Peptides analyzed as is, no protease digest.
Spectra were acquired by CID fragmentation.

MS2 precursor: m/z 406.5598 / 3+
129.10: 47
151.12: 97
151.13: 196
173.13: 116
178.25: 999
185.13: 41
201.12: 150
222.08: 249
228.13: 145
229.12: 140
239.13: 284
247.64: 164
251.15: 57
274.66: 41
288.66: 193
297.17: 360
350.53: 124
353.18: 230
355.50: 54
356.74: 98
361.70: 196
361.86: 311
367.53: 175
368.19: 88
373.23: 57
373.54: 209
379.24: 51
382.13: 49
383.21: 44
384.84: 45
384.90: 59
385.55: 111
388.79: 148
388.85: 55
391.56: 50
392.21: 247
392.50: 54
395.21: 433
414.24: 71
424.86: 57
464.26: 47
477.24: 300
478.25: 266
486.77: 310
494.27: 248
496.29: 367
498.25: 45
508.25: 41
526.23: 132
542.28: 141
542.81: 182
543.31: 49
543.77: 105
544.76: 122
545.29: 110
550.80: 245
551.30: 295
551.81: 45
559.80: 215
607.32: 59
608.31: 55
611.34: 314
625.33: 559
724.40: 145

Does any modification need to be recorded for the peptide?
None to report.

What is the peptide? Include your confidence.
KLHDVELHQV (confidence 99%)

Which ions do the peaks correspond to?
228.13 y(2)-H2O
229.12 y(2)-NH3
239.13 b(4)-NH3^2
247.64 b(4)^2
251.15 internal LH
288.66 b(5)-NH3^2
297.17 b(5)^2
353.18 b(6)-NH3^2
361.70 b(6)^2
379.24 b(3)
383.21 y(3)
477.24 b(4)-NH3
478.25 b(8)-NH3^2
486.77 b(8)^2
494.27 b(4)
496.29 y(4)
508.25 internal ELHQ
542.28 b(9)-NH3^2
545.29 y(9)^2
550.80 b(9)^2
551.30 b(9)^2 M+1
607.32 y(5)-H2O
625.33 y(5)
724.40 y(6)